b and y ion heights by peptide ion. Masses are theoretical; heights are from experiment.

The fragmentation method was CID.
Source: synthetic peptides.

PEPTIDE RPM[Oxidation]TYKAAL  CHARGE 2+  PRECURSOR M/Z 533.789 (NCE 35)
'203.139': 4.00 y2,
'254.161': 3.00 b2,
'274.176': 2.00 y3,
'397.205': 3.00 b6++,
'401.197': 10.00 b3,
'402.271': 3.00 y4,
'432.723': 39.99 b7++,
'468.242': 62.99 b8++,
'502.244': 100.00 b4,
'665.308': 20.00 b5,
'666.382': 6.00 y6,
'793.403': 25.00 b6,
'864.440': 10.00 b7

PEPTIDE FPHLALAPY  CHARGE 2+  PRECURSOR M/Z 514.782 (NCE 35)
'279.134': 71.00 y2,
'350.171': 15.00 y3,
'424.245': 20.00 b8++,
'463.255': 1.00 y4,
'495.271': 1.00 b4,
'566.309': 4.00 b5,
'679.393': 18.01 b6,
'750.430': 100.00 b7

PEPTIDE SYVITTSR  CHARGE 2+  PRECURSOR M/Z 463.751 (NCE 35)
'175.119': 4.00 y1,
'251.103': 54.00 b2,
'262.151': 6.00 y2,
'338.703': 8.00 y6++,
'350.171': 97.02 b3,
'363.199': 18.99 y3,
'420.235': 15.00 y7++,
'564.303': 10.00 b5,
'577.330': 93.99 y5,
'665.350': 2.00 b6,
'676.399': 100.00 y6

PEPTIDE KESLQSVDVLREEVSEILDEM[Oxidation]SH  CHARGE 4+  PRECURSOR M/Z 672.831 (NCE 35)
'374.153': 6.00 y6++,
'390.144': 2.00 y3,
'430.695': 4.00 y7++,
'505.267': 2.00 b13+++,
'519.187': 7.00 y4,
'538.732': 11.00 y9++,
'567.300': 2.00 b15+++,
'610.314': 3.00 b16+++,
'628.354': 2.00 b11++,
'634.214': 43.99 y5,
'648.009': 18.99 b17+++,
'652.787': 1.00 y11++,
'685.704': 15.00 b18+++,
'724.046': 3.00 b19+++,
'747.298': 29.00 y6,
'757.396': 11.00 b13++,
'767.060': 6.00 b20+++,
'806.931': 27.00 b14++,
'816.072': 5.00 b21+++,
'845.083': 3.00 b22+++,
'850.447': 7.00 b15++,
'851.901': 2.00 y14++,
'860.382': 4.00 y7,
'914.968': 100.00 b16++,
'958.949': 2.00 y16++,
'971.510': 71.00 b17++,
'1028.052': 5.00 b18++,
'1085.566': 1.00 b19++

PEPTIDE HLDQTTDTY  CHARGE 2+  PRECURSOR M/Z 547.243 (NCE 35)
'182.081': 29.64 y1,
'283.129': 22.22 y2,
'398.156': 11.11 y3,
'456.707': 85.21 b8++,
'494.236': 11.11 b4,
'499.203': 7.41 y4,
'595.283': 18.52 b5,
'600.251': 7.41 y5,
'696.331': 25.93 b6,
'811.358': 40.75 b7,
'912.406': 100.00 b8

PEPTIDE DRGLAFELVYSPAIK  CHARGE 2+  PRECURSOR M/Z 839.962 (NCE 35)
'260.197': 4.00 y2,
'272.135': 2.00 b2,
'331.234': 2.00 y3,
'428.287': 23.00 y4,
'442.241': 1.00 b4,
'451.740': 1.00 b8++,
'501.274': 3.00 b9++,
'513.278': 2.00 b5,
'515.319': 13.00 y5,
'582.806': 1.00 b10++,
'583.826': 1.00 y10++,
'626.322': 3.00 b11++,
'660.346': 7.00 b6,
'674.848': 3.00 b12++,
'675.887': 2.00 y12++,
'678.382': 16.00 y6,
'710.367': 7.00 b13++,
'777.451': 8.00 y7,
'782.448': 100.00 y14++,
'789.389': 15.00 b7,
'890.535': 9.00 y8,
'902.473': 16.00 b8,
'1001.541': 34.01 b9,
'1019.577': 4.00 y9,
'1164.605': 26.00 b10,
'1166.646': 10.00 y10,
'1237.683': 3.00 y11,
'1251.637': 36.01 b11,
'1407.788': 4.00 y13,
'1419.727': 16.00 b13,
'1532.811': 13.00 b14

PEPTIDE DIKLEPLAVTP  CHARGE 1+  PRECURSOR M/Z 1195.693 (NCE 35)
'470.297': 2.00 b4,
'597.361': 10.00 y6,
'599.340': 6.00 b5,
'726.403': 1.00 y7,
'809.477': 5.00 b7,
'880.514': 12.00 b8,
'967.582': 6.00 y9,
'979.582': 60.01 b9,
'1080.630': 100.00 b10